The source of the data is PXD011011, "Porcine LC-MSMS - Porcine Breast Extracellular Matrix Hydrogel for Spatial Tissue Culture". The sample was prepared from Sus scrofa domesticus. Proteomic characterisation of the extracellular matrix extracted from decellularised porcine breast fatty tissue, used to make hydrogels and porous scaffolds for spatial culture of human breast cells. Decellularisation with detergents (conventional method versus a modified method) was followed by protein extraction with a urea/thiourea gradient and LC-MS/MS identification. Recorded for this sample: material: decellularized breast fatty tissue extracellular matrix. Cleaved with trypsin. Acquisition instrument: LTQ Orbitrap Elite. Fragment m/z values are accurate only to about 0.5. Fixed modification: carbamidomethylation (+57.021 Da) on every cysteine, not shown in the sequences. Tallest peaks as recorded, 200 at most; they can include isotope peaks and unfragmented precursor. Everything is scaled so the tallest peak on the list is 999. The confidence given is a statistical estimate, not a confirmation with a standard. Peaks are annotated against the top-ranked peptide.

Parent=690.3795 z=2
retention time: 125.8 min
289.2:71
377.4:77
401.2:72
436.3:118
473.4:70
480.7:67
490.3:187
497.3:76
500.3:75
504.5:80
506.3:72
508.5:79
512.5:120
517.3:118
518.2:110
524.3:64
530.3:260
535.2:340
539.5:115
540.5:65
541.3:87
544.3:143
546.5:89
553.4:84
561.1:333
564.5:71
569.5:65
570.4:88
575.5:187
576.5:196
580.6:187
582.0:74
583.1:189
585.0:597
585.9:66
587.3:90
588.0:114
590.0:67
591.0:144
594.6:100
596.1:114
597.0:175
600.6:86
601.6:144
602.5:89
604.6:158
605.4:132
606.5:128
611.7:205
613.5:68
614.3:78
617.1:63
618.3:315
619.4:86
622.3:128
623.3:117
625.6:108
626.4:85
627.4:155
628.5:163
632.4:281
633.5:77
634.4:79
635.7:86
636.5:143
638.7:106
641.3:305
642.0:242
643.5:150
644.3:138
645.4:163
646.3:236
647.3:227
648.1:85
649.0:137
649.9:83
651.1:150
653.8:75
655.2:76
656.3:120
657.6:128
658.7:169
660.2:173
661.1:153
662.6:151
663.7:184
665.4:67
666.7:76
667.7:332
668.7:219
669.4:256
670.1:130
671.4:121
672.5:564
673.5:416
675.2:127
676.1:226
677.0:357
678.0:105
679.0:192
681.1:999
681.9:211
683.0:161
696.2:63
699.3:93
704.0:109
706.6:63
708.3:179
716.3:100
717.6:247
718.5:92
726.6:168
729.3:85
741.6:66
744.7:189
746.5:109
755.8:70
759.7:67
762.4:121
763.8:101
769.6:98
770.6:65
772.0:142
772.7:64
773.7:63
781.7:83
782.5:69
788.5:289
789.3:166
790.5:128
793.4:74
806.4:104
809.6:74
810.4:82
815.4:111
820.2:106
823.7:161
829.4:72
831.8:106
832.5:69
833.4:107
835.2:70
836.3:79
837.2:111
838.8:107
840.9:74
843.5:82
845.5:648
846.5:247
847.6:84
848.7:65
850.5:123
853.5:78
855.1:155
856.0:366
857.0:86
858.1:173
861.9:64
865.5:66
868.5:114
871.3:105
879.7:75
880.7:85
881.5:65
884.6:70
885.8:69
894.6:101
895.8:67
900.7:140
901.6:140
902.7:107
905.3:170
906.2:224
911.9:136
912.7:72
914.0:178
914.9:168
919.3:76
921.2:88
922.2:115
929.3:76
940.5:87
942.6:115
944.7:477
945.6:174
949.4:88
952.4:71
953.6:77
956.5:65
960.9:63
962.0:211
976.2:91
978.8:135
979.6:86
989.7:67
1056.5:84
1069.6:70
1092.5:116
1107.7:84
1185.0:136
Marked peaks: y(3) +ILR = 401.2; y(4) +E = 530.3; y(5) +L = 643.5; y(7) +TT = 845.5; y(8) +V = 944.7; y(9) +Y = 1107.7; b(4) = 436.3; b(5) +V = 535.2; b(8) +TTL = 850.5; b(10) +EI = 1092.5; b(5)-H2O = 517.3; b(6)-H2O = 618.3; b(8)-H2O = 832.5; precursor-H2O^2 = 681.1; b(6)-H2O isotope = 619.4; y(7) isotope = 846.5; y(8) isotope = 945.6
Top candidate: SANYVTTLEILR
ID confidence: 99%
Mods: none
Chemical formula: C61H102N16O20
Calculated mass: 1378.7456 Da
Mass error: -0.9 ppm
Bonds covered: 7 of 11
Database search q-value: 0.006
Measured neutral mass: 1378.744 Da